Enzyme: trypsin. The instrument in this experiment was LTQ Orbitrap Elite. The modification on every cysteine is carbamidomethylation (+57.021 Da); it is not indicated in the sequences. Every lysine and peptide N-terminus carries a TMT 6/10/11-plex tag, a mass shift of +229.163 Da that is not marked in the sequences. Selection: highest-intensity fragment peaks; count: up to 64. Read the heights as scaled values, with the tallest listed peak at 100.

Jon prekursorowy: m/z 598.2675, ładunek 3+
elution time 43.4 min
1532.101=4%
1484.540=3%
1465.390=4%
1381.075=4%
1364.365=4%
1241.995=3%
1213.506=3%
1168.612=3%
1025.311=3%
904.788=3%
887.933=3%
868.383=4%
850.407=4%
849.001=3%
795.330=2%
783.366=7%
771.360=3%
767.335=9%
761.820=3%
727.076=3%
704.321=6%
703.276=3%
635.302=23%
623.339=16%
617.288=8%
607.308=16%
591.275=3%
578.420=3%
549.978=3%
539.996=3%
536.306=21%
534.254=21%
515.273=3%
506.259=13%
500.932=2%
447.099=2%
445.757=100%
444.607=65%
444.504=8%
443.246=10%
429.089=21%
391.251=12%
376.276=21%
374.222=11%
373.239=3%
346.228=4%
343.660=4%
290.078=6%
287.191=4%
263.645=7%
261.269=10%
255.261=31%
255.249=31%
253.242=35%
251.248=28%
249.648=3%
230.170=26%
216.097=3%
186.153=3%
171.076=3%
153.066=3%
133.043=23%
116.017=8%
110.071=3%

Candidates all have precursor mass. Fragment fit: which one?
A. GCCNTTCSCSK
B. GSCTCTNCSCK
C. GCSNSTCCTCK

Answer: B
Matched b and y ions per candidate: 3 for A, 9 for B and 4 for C.

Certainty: 99%
Ion assignments:
whole tag 230.170
C(cam) immonium 133.043
b4 635.302
b3 534.254
y1 376.276
y2 536.306
y3 623.339
a4 607.308
a3 506.259
b2 374.222
a5 767.335
b4-18 617.288
y4 783.366
a2 346.228
b1 287.191
b5 795.330